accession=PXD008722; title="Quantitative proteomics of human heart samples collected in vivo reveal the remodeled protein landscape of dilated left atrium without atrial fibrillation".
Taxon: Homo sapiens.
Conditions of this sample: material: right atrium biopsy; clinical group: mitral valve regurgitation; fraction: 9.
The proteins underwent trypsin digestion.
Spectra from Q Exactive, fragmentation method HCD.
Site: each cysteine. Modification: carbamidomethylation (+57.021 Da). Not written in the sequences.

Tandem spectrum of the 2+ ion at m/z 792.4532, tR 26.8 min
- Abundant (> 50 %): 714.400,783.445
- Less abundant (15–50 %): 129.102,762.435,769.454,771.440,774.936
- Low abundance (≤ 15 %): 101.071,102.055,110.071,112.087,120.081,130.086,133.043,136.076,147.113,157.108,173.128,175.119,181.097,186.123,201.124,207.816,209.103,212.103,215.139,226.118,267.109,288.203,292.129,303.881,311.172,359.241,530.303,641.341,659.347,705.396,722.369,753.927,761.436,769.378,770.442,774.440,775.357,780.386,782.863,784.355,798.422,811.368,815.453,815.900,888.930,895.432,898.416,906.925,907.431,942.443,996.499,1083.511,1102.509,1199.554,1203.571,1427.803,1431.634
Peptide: RLTGLLDREVQAGR - 0.90
Monoisotopic mass: 1582.8903 Da; Error: +1.0 ppm; Cleavages seen: 5 of 13; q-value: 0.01; Organism: Homo sapiens; Order not shown by the fragments: L2-D7, V10-G13
Fragment assignments:
101.071  imm(Q)
102.055  imm(E)
112.087  imm(R-NH3)
157.108  y1-H2O+
175.119  y1+
215.139  int(LT)
530.303  y5+
641.341  y6-H2O+
659.347  y6+
705.396  b13++
714.400  y13++
769.454  b7+
783.445  parent-H2O++
798.422  y7-NH3+
815.453  y7+
1427.803  y13+